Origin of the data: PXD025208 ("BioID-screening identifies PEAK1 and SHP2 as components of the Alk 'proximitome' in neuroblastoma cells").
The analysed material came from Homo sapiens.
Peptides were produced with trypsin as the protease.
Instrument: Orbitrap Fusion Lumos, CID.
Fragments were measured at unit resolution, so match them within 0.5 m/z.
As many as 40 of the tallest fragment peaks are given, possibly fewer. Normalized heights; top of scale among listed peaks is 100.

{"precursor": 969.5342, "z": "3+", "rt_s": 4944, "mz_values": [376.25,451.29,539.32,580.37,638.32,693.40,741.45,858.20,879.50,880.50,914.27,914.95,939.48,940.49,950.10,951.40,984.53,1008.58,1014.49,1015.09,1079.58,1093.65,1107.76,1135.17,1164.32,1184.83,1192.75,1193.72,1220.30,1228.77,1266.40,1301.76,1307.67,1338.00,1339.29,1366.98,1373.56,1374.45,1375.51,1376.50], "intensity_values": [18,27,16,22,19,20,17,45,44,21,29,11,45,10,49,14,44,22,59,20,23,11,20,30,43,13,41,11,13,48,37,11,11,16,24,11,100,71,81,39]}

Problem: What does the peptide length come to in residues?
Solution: 16 residues.

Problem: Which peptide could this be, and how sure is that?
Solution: {"(tmtpro)-AYVWDNNK(tmtpro)DLAEWLEK(tmtpro)": "99%"}

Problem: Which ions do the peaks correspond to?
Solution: 376.25 = b1 | 451.29 = y1 | 539.32 = b2 | 580.37 = y2 | 638.32 = b3 | 693.40 = y3 | 858.20 = b9^2 | 879.50 = y4 | 880.50 = y4 M+1 | 914.95 = b10^2 | 939.48 = b5 | 940.49 = b5 M+1 | 950.10 = b11^2 | 984.53 = y11^2 | 1008.58 = y5 | 1014.49 = b12^2 | 1079.58 = y6 | 1107.76 = b13^2 | 1135.17 = y13^2 | 1164.32 = b14^2 | 1184.83 = y14^2 | 1192.75 = y7 | 1193.72 = y7 M+1 | 1228.77 = b15^2 | 1266.40 = y15^2 | 1307.67 = y8

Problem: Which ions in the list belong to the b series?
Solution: b1, b2, b3, b5, b9, b10, b11, b12, b13, b14 and b15.

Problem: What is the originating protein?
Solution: Acetyl-CoA carboxylase 1 (ACACA, Q13085), residues 2261 to 2276.

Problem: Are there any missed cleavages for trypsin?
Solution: Yes, 1: after K8.